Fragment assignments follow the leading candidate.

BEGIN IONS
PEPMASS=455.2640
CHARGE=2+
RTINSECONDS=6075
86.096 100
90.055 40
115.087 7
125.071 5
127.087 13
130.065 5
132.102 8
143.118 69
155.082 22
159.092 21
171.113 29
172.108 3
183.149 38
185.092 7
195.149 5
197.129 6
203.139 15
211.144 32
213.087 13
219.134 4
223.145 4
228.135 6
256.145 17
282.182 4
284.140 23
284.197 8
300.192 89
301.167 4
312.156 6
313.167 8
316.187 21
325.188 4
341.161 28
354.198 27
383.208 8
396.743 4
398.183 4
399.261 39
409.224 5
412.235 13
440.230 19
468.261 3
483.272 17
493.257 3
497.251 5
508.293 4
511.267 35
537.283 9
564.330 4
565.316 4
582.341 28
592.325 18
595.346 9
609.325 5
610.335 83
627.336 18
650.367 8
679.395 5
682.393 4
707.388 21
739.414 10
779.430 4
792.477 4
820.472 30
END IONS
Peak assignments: 90.055 y1 | 203.139 y2 | 300.192 y3 | 399.261 y4 | 682.393 y6 | 739.414 y7 | 171.113 b2 | 228.135 b3 | 325.188 b4 | 511.267 b5 | 610.335 b6 | 707.388 b7 | 820.472 b8 | 282.182 y3-H2O | 493.257 b5-H2O | 592.325 b6-H2O | 143.118 a2 | 483.272 a5 | 582.341 a6 | 679.395 a7 | 792.477 a8 | 127.087 internal GP-CO | 155.082 internal GP | 183.149 internal PL-CO | 197.129 internal VP | 211.144 internal PL | 256.145 internal PW-CO | 284.140 internal PW | 341.161 internal GPW | 383.208 internal PWV | 440.230 internal GPWV | 86.096 L/I immonium | 159.092 W immonium
Sequence: GLGPWVPLA
Est. probability: 99%
Mods: none
Molecular formula: C45H68N10O10
Monoisotopic mass: 908.5120 Da
Precursor mass error: +1.6 ppm
Explained intensity: 79%
Backbone bonds with an ion: 7 of 8
Protein's organism: Homo sapiens
Measured neutral mass: 908.513 Da
Residues the ladder does not order: G1-L2
Likely co-fragmented peptide: GLLPDVPSL (2+), giving 132.102 y1 | 219.134 y2 | 284.197 b3 | 316.187 y3 | 595.346 b6 | 627.336 y6 | 779.430 b8

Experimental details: Organism of origin: Homo sapiens. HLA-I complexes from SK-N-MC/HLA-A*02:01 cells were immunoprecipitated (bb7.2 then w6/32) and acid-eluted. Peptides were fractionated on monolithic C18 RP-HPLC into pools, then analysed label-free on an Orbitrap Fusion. Experimental condition: run type: fraction series; strain: SK-N-MC expressing HLA-A*02:01; material: cells; health: Ewing sarcoma; treatment: interferon gamma; dose: 100 IU/mL; time: 24 h; extract: HLA class I peptides (bb7.2 immunoprecipitation); fraction: 2. Which protease was used? None; the peptides were measured undigested. The peptide ions were fragmented by HCD; the mass spectrometer was Orbitrap Fusion.